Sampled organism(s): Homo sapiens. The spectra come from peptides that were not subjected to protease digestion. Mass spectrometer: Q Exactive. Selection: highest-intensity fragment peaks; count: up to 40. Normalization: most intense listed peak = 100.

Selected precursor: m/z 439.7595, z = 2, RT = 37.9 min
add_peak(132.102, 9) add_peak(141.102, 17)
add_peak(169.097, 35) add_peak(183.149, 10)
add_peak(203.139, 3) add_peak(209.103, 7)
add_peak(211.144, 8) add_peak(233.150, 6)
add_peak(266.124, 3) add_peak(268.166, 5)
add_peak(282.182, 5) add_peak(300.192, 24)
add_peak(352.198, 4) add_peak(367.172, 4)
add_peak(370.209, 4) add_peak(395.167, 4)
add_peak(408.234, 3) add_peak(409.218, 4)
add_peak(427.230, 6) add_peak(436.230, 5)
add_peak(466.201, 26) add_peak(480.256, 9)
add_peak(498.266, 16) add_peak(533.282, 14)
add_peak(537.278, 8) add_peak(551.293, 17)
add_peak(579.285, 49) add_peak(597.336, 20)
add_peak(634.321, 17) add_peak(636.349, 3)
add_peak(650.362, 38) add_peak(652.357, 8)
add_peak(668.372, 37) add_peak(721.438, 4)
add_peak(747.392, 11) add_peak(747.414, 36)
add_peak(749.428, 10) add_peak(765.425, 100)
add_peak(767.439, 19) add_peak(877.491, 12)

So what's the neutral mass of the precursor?
Result 877.504 Da; calc: (m/z − 1.00728) × 2.

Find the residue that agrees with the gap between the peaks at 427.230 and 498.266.
Between the peaks lies a gap of 71.036, matching alanine (A), for which the residue mass is 71.037.

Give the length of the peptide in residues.
9 residues.

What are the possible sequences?
LPAVAGHTL
ID confidence: 99%

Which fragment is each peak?
y1+	132.102
internal PA-CO	141.102
internal PA	169.097
a2+	183.149
b2+	211.144
y2+	233.150
internal AGH	266.124
internal PAV	268.166
b3+	282.182
y3-H2O+	352.198
internal AGHT	367.172
y3+	370.209
y4-H2O+	409.218
y4+	427.230
y5-H2O+	480.256
y5+	498.266
internal PAVAGH	533.282
y6+	597.336
y7-H2O+	650.362
y7+	668.372
b8+	747.414
y8+	765.425

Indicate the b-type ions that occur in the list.
b2, b3 and b8.